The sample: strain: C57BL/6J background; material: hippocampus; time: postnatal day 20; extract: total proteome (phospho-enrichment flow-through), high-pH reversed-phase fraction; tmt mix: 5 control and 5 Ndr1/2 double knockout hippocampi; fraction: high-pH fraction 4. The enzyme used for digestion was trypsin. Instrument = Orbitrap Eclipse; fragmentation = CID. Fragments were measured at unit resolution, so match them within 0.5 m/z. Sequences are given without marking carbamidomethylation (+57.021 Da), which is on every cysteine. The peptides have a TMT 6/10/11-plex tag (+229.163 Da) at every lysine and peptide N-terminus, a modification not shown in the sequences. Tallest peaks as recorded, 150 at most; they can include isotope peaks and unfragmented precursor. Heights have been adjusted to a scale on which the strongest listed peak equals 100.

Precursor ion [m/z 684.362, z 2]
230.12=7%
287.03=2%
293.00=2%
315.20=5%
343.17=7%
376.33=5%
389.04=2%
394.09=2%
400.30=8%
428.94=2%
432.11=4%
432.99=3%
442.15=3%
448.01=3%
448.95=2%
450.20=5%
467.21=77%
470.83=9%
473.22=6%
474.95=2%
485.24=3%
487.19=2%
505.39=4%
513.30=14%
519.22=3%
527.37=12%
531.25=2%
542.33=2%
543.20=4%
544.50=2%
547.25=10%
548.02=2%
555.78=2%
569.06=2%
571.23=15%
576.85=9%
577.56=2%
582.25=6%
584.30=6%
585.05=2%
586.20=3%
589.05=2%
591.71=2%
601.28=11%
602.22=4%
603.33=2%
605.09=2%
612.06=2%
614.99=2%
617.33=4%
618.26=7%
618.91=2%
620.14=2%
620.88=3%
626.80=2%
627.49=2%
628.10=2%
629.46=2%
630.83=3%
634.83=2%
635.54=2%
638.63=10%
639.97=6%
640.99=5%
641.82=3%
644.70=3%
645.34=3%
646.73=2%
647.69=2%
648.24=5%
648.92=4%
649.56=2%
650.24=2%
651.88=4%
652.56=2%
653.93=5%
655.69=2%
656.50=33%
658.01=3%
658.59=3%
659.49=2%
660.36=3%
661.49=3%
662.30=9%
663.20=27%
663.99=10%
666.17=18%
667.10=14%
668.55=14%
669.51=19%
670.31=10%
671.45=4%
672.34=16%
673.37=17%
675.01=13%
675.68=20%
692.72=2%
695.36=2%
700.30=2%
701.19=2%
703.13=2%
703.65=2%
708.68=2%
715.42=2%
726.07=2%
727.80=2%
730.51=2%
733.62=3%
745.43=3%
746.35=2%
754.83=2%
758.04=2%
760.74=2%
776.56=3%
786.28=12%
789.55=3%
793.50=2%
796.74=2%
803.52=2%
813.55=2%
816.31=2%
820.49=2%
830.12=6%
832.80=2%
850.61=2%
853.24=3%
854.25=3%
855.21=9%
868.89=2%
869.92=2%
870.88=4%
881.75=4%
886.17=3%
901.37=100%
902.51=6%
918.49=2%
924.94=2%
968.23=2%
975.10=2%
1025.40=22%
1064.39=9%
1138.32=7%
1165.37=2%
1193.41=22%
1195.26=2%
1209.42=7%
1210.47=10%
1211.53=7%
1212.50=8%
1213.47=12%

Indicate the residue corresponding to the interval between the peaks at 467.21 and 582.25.
Spacing 115.04 -> aspartate (D), residue mass 115.03.

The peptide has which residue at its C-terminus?
The residue is arginine (R).

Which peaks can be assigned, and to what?
y(2)-NH3 = 287.03; a(1) = 315.20; b(1) = 343.17; b(2) = 400.30; y(3) = 467.21; b(3) = 513.30; y(4) = 582.25; a(4) = 645.34; b(4) = 673.37; b(5) = 786.28; y(6) = 855.21; b(6) = 901.37; b(6) isotope = 902.51; y(8) = 1025.40; b(7) = 1064.39; b(8) = 1193.41

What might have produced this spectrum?
1. LGICLDYER: confident

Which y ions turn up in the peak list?
y3, y4, y6 and y8.